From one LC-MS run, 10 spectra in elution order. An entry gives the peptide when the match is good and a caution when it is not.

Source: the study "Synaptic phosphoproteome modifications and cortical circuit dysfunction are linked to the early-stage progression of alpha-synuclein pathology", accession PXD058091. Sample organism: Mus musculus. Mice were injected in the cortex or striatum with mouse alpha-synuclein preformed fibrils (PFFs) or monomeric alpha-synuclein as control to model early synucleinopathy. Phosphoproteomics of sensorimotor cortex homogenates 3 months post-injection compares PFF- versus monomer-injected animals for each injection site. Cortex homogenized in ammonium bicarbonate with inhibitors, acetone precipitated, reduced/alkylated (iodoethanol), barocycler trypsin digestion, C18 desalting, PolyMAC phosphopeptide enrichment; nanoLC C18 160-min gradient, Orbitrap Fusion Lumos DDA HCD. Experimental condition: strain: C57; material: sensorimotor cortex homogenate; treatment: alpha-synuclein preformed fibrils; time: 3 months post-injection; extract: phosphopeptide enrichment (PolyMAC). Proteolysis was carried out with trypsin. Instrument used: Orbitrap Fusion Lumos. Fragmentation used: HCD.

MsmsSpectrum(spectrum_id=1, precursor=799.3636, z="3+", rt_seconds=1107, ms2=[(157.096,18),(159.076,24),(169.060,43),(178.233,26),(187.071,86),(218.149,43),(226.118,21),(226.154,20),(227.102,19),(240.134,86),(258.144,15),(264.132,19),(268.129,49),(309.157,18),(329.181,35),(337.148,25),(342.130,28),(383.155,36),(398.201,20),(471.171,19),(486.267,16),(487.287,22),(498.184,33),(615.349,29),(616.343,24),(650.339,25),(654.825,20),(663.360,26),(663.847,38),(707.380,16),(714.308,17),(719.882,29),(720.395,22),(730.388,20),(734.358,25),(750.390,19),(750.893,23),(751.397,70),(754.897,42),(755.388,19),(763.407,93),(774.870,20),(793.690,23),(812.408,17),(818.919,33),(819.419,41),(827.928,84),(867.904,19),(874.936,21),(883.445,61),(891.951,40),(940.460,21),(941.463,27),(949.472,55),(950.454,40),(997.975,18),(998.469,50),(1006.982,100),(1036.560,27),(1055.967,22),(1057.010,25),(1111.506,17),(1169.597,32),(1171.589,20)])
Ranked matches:
1. EGVDDQESLRPSNQQAS[+79.9663]KEAK (confidence 0.98)
Molecular formula: C93H155N30O42P
Monoisotopic mass: 2395.0653 Da
What each peak is: 157.096 -> internal-GV | 159.076 -> a2 | 169.060 -> b2-H2O | 187.071 -> b2 | 218.149 -> y2 | 258.144 -> a3 | 268.129 -> b3-H2O | 329.181 -> y3-H2O | 383.155 -> b4-H2O | 486.267 -> internal-ESLR | 498.184 -> b5-H2O | 615.349 -> y6-H3PO4 | 663.360 -> y12-H3PO4++ | 719.882 -> y13-H3PO4++ | 763.407 -> y14-H3PO4++ | 793.690 -> precursor-NH3+++ | 812.408 -> y14++ | 827.928 -> y15-H3PO4++ | 867.904 -> y15-H2O++ | 891.951 -> y16-H3PO4++ | 949.472 -> y17-H3PO4++ | 998.469 -> y17++ | 1006.982 -> y18-H3PO4++ | 1055.967 -> y18++ | 1111.506 -> b10-H2O | 1169.597 -> y11-H3PO4

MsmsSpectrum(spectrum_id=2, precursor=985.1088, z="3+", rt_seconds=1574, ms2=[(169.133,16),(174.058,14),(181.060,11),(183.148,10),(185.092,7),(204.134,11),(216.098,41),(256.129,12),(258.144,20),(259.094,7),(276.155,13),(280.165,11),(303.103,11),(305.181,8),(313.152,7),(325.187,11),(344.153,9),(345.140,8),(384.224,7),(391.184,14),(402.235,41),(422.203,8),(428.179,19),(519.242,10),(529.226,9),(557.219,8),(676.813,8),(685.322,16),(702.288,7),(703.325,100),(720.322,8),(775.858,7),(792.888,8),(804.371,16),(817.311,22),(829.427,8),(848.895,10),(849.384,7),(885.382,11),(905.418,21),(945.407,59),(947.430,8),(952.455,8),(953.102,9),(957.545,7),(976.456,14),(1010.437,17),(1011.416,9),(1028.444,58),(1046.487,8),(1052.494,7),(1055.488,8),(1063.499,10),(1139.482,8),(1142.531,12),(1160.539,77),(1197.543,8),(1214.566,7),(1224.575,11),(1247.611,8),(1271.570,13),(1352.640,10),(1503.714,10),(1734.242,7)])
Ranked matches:
1. [+42.0106]-MEEGGRDKT[+79.9663]PVQSQQPSATTPSGADEK (confidence 0.90)
Molecular formula: C116H190N35O51PS
Monoisotopic mass: 2952.2808 Da
What each peak is: 174.058 -> b1 | 185.092 -> internal-PS | 216.098 -> internal-QS | 256.129 -> internal-PSA | 258.144 -> y2-H2O | 259.094 -> internal-EE | 276.155 -> y2 | 303.103 -> b2 | 313.152 -> internal-QPS | 325.187 -> internal-PVQ | 344.153 -> internal-QSQ | 391.184 -> y3 | 428.179 -> internal-PSGAD | 519.242 -> y5 | 557.219 -> internal-PSGADE | 676.813 -> b12-H3PO4++ | 685.322 -> y7-H2O | 702.288 -> b6 | 703.325 -> y7 | 720.322 -> b13-H3PO4++ | 804.371 -> y8 | 817.311 -> b7 | 905.418 -> y9 | 945.407 -> b8 | 976.456 -> y10 | 1028.444 -> b9-H3PO4 | 1063.499 -> y11 | 1142.531 -> y12-H2O | 1160.539 -> y12 | 1197.543 -> b23-H3PO4++ | 1224.575 -> b11-H3PO4 | 1271.570 -> y13-NH3 | 1352.640 -> b12-H3PO4

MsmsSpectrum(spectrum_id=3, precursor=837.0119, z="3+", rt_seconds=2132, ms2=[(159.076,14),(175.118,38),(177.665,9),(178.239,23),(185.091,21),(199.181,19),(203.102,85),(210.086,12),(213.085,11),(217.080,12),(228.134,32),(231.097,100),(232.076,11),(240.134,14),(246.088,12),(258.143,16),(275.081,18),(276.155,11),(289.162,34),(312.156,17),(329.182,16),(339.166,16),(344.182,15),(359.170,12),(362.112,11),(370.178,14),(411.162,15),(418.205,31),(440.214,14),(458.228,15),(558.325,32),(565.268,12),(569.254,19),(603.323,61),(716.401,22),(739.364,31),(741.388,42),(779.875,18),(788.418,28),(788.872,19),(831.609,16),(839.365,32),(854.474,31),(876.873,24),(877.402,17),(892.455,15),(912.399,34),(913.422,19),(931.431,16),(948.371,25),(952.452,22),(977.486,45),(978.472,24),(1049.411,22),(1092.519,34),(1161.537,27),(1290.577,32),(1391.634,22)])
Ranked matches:
1. TELNMAC[+57.0215]NSTQS[+79.9663]DTC[+57.0215]LGKENR (confidence 0.55)
2. TELNMAC[+57.0215]NS[+79.9663]TQSDTC[+57.0215]LGKENR (confidence 0.25)
3. TELNMAC[+57.0215]NST[+79.9663]QSDTC[+57.0215]LGKENR (confidence 0.20)
What each peak is for the first candidate: 175.118 -> y1 | 203.102 -> a2 | 213.085 -> b2-H2O | 231.097 -> b2 | 289.162 -> y2 | 344.182 -> b3 | 362.112 -> internal-C[+57.0215]NS | 418.205 -> y3 | 440.214 -> b4-H2O | 458.228 -> b4 | 603.323 -> y5 | 716.401 -> y6 | 977.486 -> y8 | 1092.519 -> y9 | 1161.537 -> y10-H3PO4

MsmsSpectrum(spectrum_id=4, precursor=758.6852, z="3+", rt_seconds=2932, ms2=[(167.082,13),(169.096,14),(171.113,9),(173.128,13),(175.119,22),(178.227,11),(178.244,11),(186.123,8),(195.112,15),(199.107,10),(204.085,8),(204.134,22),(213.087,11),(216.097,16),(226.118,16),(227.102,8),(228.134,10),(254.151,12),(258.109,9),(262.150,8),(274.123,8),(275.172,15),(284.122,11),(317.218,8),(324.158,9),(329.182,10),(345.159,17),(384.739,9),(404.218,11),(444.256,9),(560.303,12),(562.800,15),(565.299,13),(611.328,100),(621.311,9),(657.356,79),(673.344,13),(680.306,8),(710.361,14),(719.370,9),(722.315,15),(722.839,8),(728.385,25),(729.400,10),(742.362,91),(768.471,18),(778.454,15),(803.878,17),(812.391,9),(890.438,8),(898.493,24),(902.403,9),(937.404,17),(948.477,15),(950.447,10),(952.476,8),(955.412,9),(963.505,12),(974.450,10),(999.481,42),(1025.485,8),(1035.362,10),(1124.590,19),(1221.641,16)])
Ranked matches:
1. SQGGGDSVS[+79.9663]PTPPEGLAPGVEAGK (confidence 0.70)
2. SQGGGDS[+79.9663]VSPTPPEGLAPGVEAGK (confidence 0.15)
What each peak is for the first candidate: 186.123 -> y2-H2O | 204.134 -> y2 | 216.097 -> b2 | 226.118 -> internal-APG | 254.151 -> internal-PGV | 258.109 -> internal-EAG | 275.172 -> y3 | 284.122 -> internal-PEG | 329.182 -> y7++ | 404.218 -> y4 | 560.303 -> y6 | 562.800 -> y12++ | 565.299 -> internal-PPEGLA | 611.328 -> y13++ | 657.356 -> y7 | 728.385 -> y8 | 898.493 -> y10 | 952.476 -> y21-H3PO4++ | 955.412 -> b11-H3PO4 | 1035.362 -> b11-H2O | 1124.590 -> y12 | 1221.641 -> y13

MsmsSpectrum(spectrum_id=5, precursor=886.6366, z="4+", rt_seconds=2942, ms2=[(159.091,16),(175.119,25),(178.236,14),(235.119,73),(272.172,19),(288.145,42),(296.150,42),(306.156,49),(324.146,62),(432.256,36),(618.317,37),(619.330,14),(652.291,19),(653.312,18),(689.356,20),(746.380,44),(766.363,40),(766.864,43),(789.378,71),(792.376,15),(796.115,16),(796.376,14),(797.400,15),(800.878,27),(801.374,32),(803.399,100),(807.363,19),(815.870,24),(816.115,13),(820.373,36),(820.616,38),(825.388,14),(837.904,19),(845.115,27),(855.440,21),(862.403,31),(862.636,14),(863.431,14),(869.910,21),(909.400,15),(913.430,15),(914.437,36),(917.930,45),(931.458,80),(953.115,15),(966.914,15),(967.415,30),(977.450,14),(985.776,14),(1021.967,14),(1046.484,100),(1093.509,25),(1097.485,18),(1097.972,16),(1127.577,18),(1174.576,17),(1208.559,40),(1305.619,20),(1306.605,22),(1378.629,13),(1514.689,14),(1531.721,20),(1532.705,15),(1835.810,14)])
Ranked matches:
1. APHWTS[+79.9663]ASLTEAAAHPHS[+79.9663]PEMKDQGGAGEGLSR (confidence 0.55)
2. APHWTSAS[+79.9663]LTEAAAHPHS[+79.9663]PEMKDQGGAGEGLSR (confidence 0.25)
3. APHWTSASLT[+79.9663]EAAAHPHS[+79.9663]PEMKDQGGAGEGLSR (confidence 0.05)
4. APHWT[+79.9663]SASLTEAAAHPHS[+79.9663]PEMKDQGGAGEGLSR (confidence 0.05)
What each peak is for the first candidate: 159.091 -> imm(W) | 175.119 -> y1 | 235.119 -> internal-PH | 288.145 -> b3-H2O | 296.150 -> internal-HW-CO | 306.156 -> b3 | 324.146 -> internal-HW | 432.256 -> y4 | 618.317 -> y6 | 653.312 -> y13++ | 689.356 -> y7 | 746.380 -> y8 | 766.363 -> y15++ | 766.864 -> y15++ 13C | 800.878 -> y16-H3PO4++ | 801.374 -> y16-H3PO4++ 13C | 803.399 -> y9 | 820.373 -> b8-H3PO4 | 914.437 -> y10-NH3 | 917.930 -> y18-H3PO4++ | 931.458 -> y10 | 966.914 -> y18++ | 967.415 -> y18++ 13C | 1021.967 -> y20-H3PO4++ | 1046.484 -> y11 | 1097.485 -> y21-H2O++ | 1097.972 -> y21-NH3++ | 1174.576 -> y12 | 1305.619 -> y13 | 1514.689 -> y15-NH3 | 1531.721 -> y15

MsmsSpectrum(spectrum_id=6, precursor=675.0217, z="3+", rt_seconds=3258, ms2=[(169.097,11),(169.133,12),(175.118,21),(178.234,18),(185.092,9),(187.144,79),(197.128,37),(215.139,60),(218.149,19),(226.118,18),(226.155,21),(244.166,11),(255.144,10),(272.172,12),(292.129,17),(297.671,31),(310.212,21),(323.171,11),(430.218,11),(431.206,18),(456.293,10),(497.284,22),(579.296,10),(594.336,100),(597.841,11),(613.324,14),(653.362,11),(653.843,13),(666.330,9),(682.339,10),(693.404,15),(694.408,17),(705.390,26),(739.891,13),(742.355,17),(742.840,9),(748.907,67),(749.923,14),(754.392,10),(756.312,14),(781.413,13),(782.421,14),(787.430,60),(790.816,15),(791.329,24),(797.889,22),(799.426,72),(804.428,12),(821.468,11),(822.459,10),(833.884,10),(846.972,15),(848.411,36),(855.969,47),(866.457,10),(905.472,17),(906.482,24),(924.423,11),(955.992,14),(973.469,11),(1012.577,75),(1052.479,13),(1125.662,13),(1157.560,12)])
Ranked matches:
1. LTLTSSQS[+79.9663]LPKPSSQGLAK (confidence 0.75)
2. LTLTSS[+79.9663]QSLPKPSSQGLAK (confidence 0.25)
What each peak is for the first candidate: 185.092 -> internal-PS | 187.144 -> a2 | 197.128 -> b2-H2O | 215.139 -> b2 | 218.149 -> y2 | 226.155 -> internal-PK | 310.212 -> b3-H2O | 597.841 -> y12-H3PO4++ | 705.390 -> b14-H3PO4++ | 748.907 -> y15-H3PO4++ | 787.430 -> y8 | 797.889 -> y15++ | 799.426 -> y16-H3PO4++ | 848.411 -> y16++ | 855.969 -> y17-H3PO4++ | 1012.577 -> y10 | 1125.662 -> y11

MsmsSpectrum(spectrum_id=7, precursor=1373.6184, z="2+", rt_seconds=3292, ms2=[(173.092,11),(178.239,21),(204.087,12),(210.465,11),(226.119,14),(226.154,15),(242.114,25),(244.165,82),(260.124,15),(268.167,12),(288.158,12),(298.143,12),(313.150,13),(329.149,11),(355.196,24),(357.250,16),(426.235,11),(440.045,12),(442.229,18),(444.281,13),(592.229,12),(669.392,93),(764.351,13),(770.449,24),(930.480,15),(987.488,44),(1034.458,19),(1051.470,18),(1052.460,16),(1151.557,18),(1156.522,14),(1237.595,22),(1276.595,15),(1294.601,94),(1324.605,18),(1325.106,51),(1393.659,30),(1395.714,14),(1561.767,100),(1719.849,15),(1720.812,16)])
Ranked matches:
1. TASISSS[+79.9663]PSEGTPAVGSYGC[+57.0215]TPQSLPK (confidence 0.60)
2. TASISSSPS[+79.9663]EGTPAVGSYGC[+57.0215]TPQSLPK (confidence 0.10)
3. TASISS[+79.9663]SPSEGTPAVGSYGC[+57.0215]TPQSLPK (confidence 0.10)
4. TASIS[+79.9663]SSPSEGTPAVGSYGC[+57.0215]TPQSLPK (confidence 0.10)
What each peak is for the first candidate: 173.092 -> b2 | 226.119 -> internal-PQ | 226.154 -> y2-H2O | 242.114 -> b3-H2O | 244.165 -> y2 | 260.124 -> b3 | 268.167 -> internal-PAV | 288.158 -> internal-SIS | 313.150 -> internal-PQS | 355.196 -> b4-H2O | 357.250 -> y3 | 426.235 -> internal-PQSL | 442.229 -> b5-H2O | 444.281 -> y4 | 669.392 -> y6 | 770.449 -> y7 | 930.480 -> y8 | 987.488 -> y9 | 1237.595 -> y11 | 1276.595 -> y12-H2O | 1294.601 -> y12 | 1324.605 -> precursor-H3PO4++ | 1325.106 -> precursor-H3PO4++ 13C | 1393.659 -> y13 | 1561.767 -> y15 | 1719.849 -> y17

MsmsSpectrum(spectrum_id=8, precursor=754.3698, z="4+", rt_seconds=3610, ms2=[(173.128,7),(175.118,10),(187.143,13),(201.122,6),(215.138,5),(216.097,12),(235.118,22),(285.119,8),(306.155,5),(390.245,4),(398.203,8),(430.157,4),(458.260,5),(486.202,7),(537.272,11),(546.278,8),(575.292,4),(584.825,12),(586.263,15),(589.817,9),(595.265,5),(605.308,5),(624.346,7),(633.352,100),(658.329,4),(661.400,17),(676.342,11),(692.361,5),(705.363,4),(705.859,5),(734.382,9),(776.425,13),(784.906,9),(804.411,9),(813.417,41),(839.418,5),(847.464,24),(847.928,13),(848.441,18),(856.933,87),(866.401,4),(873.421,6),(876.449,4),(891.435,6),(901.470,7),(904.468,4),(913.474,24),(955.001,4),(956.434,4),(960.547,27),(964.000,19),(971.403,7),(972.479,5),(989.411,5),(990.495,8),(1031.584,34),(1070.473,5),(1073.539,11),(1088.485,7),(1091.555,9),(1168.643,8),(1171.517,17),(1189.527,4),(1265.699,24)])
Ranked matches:
1. SQS[+79.9663]LPHSATVTLSGTSDPHALADSALSKR (confidence 0.75)
2. SQSLPHS[+79.9663]ATVTLSGTSDPHALADSALSKR (confidence 0.25)
What each peak is for the first candidate: 173.128 -> internal-TV-CO | 175.118 -> y1 | 187.143 -> internal-TL-CO | 201.122 -> internal-TV | 215.138 -> internal-TL | 216.097 -> b2 | 235.118 -> internal-PH | 285.119 -> b3-H3PO4 | 306.155 -> internal-PHA | 390.245 -> y3 | 398.203 -> b4-H3PO4 | 486.202 -> b9-H2O++ | 546.278 -> b11-H3PO4++ | 584.825 -> y11++ | 586.263 -> b11-H2O++ | 595.265 -> b11++ | 605.308 -> internal-PHALAD | 624.346 -> y12-H2O++ | 633.352 -> y12++ | 661.400 -> y6 | 734.382 -> y14++ | 776.425 -> y7 | 784.906 -> y15++ | 804.411 -> y16-H2O++ | 813.417 -> y16++ | 847.464 -> y8 | 847.928 -> y17-H2O++ | 856.933 -> y17++ | 891.435 -> b9-H3PO4 | 904.468 -> y18-H2O++ | 913.474 -> y18++ | 955.001 -> y19-H2O++ | 960.547 -> y9 | 964.000 -> y19++ | 971.403 -> b9-H2O | 989.411 -> b9 | 990.495 -> b10-H3PO4 | 1031.584 -> y10 | 1070.473 -> b10-H2O | 1088.485 -> b10 | 1091.555 -> b11-H3PO4 | 1168.643 -> y11 | 1171.517 -> b11-H2O | 1189.527 -> b11 | 1265.699 -> y12

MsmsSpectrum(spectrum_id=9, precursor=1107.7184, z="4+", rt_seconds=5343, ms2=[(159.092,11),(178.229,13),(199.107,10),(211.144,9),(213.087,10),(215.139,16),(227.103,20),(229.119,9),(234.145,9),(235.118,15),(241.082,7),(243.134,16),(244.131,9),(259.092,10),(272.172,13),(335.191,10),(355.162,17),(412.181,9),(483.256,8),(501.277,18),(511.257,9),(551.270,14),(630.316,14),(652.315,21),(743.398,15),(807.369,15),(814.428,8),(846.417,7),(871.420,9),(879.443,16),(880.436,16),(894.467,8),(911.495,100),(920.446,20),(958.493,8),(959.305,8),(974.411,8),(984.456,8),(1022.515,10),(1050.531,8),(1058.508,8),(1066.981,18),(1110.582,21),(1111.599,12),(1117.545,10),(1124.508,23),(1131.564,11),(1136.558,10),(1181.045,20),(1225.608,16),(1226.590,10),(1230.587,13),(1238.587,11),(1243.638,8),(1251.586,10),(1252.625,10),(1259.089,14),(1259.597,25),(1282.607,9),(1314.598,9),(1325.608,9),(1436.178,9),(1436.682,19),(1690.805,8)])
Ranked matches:
1. TSES[+79.9663]S[+79.9663]EEFLEEEPEQGVIDFEDESGDKDAQPALETQPR (confidence 0.25)
2. TS[+79.9663]ESS[+79.9663]EEFLEEEPEQGVIDFEDESGDKDAQPALETQPR (confidence 0.20)
3. TS[+79.9663]ES[+79.9663]SEEFLEEEPEQGVIDFEDESGDKDAQPALETQPR (confidence 0.20)
4. T[+79.9663]S[+79.9663]ESSEEFLEEEPEQGVIDFEDESGDKDAQPALETQPR (confidence 0.10)
What each peak is for the first candidate: 199.107 -> internal-EP-CO | 215.139 -> internal-LE-CO | 227.103 -> internal-EP | 229.119 -> internal-ID | 241.082 -> internal-EE-H2O | 243.134 -> internal-LE | 244.131 -> internal-DK | 259.092 -> internal-EE | 272.172 -> y2 | 355.162 -> internal-PEQ | 412.181 -> internal-PEQG | 501.277 -> y4 | 630.316 -> y5 | 743.398 -> y6 | 814.428 -> y7 | 871.420 -> y16++ | 894.467 -> y8-NH3 | 911.495 -> y8 | 959.305 -> b8-H3PO4 | 984.456 -> y18-H2O++ | 1022.515 -> y9-NH3 | 1066.981 -> y19++ | 1110.582 -> y10 | 1124.508 -> y20++ | 1181.045 -> y21++ | 1225.608 -> y11 | 1230.587 -> y22++ | 1259.089 -> y23++ | 1259.597 -> y23++ 13C | 1314.598 -> y24-NH3++ | 1436.178 -> y26++ | 1436.682 -> y26++ 13C

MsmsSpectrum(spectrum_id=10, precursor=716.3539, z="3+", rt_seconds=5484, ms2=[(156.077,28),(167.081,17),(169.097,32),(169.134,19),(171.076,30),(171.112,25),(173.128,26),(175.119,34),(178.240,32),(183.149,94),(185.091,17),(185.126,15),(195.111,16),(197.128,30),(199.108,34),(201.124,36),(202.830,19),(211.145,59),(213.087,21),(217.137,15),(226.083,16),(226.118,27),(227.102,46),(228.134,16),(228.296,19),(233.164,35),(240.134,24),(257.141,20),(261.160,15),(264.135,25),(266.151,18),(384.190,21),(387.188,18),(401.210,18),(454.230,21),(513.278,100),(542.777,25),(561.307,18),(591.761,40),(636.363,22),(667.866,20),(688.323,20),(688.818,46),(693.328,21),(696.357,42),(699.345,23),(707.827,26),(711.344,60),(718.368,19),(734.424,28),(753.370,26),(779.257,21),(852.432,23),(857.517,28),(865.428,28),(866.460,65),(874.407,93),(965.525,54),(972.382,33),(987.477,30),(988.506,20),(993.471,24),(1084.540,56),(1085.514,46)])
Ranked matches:
1. LPDLQEIGVPLYES[+79.9663]PPGSR (confidence 0.99)
Molecular formula: C93H148N23O33P
Monoisotopic mass: 2146.0348 Da
What each peak is: 169.134 -> internal-VP-CO | 171.112 -> internal-IG | 175.119 -> y1 | 183.149 -> a2 | 185.091 -> internal-PD-CO | 195.111 -> internal-PP | 197.128 -> internal-VP | 211.145 -> b2 | 213.087 -> internal-PD | 257.141 -> y5++ | 454.230 -> internal-PDLQ | 513.278 -> y5 | 542.777 -> y10-H3PO4++ | 591.761 -> y10++ | 696.357 -> b6 | 711.344 -> y7-H3PO4 | 866.460 -> b8 | 874.407 -> y8-H3PO4 | 965.525 -> b9 | 972.382 -> y8 | 987.477 -> y9-H3PO4 | 1084.540 -> y10-H3PO4